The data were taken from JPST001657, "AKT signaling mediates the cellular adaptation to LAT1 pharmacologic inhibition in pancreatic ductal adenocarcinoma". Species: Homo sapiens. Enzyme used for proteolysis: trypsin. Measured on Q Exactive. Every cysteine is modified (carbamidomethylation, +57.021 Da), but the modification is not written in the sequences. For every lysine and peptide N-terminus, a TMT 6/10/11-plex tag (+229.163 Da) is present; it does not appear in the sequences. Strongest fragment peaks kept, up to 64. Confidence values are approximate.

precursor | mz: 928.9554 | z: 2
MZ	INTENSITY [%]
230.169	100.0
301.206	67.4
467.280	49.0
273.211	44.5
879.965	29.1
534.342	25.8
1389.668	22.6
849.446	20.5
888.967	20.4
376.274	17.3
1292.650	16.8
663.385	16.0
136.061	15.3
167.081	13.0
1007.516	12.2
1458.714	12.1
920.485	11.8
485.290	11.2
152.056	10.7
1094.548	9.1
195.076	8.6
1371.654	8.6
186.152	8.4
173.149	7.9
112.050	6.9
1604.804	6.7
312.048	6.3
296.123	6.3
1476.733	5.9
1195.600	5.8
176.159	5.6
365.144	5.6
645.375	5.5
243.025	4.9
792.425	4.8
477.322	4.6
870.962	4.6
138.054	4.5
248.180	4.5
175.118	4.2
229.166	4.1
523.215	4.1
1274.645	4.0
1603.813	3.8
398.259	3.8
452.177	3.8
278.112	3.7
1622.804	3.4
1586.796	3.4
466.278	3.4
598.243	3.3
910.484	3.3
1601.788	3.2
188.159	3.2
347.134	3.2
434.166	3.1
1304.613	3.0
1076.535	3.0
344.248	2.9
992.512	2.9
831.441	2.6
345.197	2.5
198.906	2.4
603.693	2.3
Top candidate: APS(+79.97)PTSSAGEEGTK 99%
Matched intensity: 65%
Bond coverage: 13 of 13
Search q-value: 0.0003
Protein match: Microtubule cross-linking factor 2 (MTCL2, O94964)
Protein positions: 1539-1552
Observed mass: 1855.896 Da
Stretches of unproven order: none
Marked peaks:
230.169  intact tag
273.211  a1
301.206  b1
376.274  y1
398.259  b2
467.280  b3-H3PO4
477.322  y2
534.342  y3
645.375  y4-H2O
663.385  y4
792.425  y5
831.441  y6-H2O
849.446  y6
879.965  parent-H3PO4^2
910.484  b8-H3PO4
920.485  y7
1007.516  y8
1076.535  y9-H2O
1094.548  y9
1195.600  y10
1274.645  y11-H2O
1292.650  y11
1458.714  y13-H3PO4